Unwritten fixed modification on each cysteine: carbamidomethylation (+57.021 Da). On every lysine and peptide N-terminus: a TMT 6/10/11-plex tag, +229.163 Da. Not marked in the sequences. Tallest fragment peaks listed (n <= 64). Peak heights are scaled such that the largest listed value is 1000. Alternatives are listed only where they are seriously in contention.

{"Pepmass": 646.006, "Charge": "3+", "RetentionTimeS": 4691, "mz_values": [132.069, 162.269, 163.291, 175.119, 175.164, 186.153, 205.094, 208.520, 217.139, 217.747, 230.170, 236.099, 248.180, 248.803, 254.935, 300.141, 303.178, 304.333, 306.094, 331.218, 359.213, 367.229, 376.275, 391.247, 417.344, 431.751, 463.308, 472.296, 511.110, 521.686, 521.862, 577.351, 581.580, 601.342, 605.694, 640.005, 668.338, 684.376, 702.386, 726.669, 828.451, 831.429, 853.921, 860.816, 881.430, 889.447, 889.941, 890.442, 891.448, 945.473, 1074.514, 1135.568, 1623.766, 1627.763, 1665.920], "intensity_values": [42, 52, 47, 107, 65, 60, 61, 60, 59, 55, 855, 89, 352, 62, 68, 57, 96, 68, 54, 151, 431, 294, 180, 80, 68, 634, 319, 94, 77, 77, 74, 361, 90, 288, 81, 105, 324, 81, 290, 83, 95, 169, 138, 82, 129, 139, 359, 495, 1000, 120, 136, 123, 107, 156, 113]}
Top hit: ELETENEERNSK
Confidence: 0.99
Mods: only the fixed ones
Molecular formula: C74[13C]8H136N20[15N]2O31
Calculated mass: 1934.9951 Da
Intensity explained: 49%
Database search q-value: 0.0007
From protein: Mitochondrial nucleoid-associated protein 1 (MTNAP1, Q9BSJ5)
Residues: 69-80
Protein's organism: Homo sapiens
Neutral mass: 1934.996 Da
Stretches of unproven order: none
Peak identities: 376.275 y_1; 463.308 y_2; 577.351 y_3; 367.229 y_4++; 431.751 y_5++; 668.338 y_9++; 359.213 b_1; 472.296 b_2; 601.342 b_3; 702.386 b_4; 831.429 b_5; 945.473 b_6; 1074.514 b_7; 684.376 b_4-H2O; 331.218 a_1; 640.005 precursor-H2O+++; 230.170 whole tag

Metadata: This one is from Homo sapiens. Experimental condition: material: lung tissue; clinical group: never-smoker lung adenocarcinoma without EGFR or ALK alteration; extract: tryptic peptides, high-pH reversed-phase fraction, global proteome; fraction: 6. Proteolytic enzyme: trypsin. MS2 spectra: HCD, acquired on Q Exactive.